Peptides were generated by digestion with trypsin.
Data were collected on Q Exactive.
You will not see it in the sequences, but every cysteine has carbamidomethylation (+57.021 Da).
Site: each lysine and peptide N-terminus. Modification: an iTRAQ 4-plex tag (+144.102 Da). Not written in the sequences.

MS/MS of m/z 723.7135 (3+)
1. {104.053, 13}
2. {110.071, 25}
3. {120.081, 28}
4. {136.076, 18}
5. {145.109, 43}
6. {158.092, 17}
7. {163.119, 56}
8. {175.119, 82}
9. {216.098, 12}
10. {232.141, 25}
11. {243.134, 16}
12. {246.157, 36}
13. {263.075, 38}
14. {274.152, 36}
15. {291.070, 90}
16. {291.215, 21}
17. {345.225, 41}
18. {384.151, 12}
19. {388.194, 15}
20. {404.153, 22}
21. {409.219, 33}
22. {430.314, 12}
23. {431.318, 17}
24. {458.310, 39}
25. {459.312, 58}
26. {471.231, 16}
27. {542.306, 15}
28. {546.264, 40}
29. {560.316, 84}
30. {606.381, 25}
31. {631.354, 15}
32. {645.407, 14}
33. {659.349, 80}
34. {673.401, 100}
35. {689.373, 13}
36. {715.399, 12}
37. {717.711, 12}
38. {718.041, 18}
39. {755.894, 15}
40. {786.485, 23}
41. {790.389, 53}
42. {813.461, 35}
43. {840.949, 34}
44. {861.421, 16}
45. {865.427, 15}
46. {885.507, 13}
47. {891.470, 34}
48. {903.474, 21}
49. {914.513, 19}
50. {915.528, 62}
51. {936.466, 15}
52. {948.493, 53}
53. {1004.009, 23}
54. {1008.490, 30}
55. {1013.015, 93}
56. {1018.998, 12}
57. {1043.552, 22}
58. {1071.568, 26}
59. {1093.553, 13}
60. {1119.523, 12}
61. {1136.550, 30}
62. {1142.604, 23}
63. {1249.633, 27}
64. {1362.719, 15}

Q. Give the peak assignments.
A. y1 at 175.119, y3 at 409.219, y12++ at 755.894, y14++ at 840.949, y15++ at 891.470, y16++ at 948.493, b1 at 274.152, b2 at 388.194, b4 at 546.264, b5 at 659.349, b6 at 790.389, b7 at 903.474, y1-NH3 at 158.092, y7-NH3 at 861.421, y8-NH3 at 1008.490, y9-NH3 at 1136.550, y10-NH3 at 1249.633, y11-NH3 at 1362.719, b3-H2O at 471.231, a1 at 246.157, a5 at 631.354, p-H2O+++ at 717.711, p-NH3+++ at 718.041, Imm-M at 104.053, Imm-F at 120.081, whole tag at 145.109

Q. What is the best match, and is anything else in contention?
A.
  ENTGLMLLQFRPSEFSR: 99%

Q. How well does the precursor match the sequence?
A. The calculated value is m/z 723.7129, and the resulting error is +0.8 ppm.

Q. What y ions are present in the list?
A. y1, y3, y12, y14, y15 and y16.

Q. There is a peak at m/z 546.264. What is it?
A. The ion b4 gives the peak at m/z 546.264; it corresponds to the first 4 residues (ENTG), charge 1+.

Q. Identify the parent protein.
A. Cation channel sperm-associated auxiliary subunit epsilon (Catspere, P0DP43), residues 706 to 722; the same sequence is also encoded elsewhere (other genes: 1).